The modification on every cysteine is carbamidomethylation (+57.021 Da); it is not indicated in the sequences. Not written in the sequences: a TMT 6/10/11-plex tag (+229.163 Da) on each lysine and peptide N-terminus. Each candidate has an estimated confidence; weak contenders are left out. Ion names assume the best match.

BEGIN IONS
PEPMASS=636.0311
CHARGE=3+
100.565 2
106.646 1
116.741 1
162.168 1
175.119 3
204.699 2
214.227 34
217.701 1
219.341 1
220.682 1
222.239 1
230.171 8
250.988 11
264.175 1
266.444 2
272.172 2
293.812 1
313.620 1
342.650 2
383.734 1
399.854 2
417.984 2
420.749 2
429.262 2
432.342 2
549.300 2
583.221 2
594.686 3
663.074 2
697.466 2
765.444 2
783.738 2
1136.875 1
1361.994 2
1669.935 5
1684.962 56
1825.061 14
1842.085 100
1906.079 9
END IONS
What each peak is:
mz,ion
175.119,y1 +R
272.172,y2 +P
429.262,y5 2+ +NNK
765.444,y9 2+
420.749,y5-NH3 2+
1906.079,parent
230.171,whole tag
Candidate: M(+15.99)KEGENNKPR (prob. 90%)
Formula: C72[13C]12H143N20[15N]3O24S; Theoretical neutral mass: 1905.0711 Da; Precursor mass error: +0.2 ppm; Share of listed intensity explained: 10%; Neutral mass: 1905.071 Da; Residues the ladder does not order: K2-E5, N6-K8

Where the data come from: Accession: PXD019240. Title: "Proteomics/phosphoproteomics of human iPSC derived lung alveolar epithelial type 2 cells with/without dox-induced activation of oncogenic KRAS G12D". Sample from Homo sapiens. Tryptic digestion, TMT 10-plex labelling of eight samples, pooling, basic reversed-phase HPLC into 12 fractions; each fraction analysed directly for proteome and after phosphopeptide enrichment; HCD on Q Exactive HF-X; MaxQuant/Andromeda peak lists. The sample: strain: iPSC line with NKX2-1 GFP and SFTPC tdTomato reporters; material: iPSC-derived alveolar epithelial type 2 cells; genotype: doxycycline-inducible KRAS G12D in AAVS1; extract: whole proteome; tmt mix: doxycycline vs vehicle. Cleaved with trypsin. Tandem mass spectra were obtained on Q Exactive HF-X. Multiply charged fragments may be listed at their singly charged m/z, since the data were charge-deconvoluted.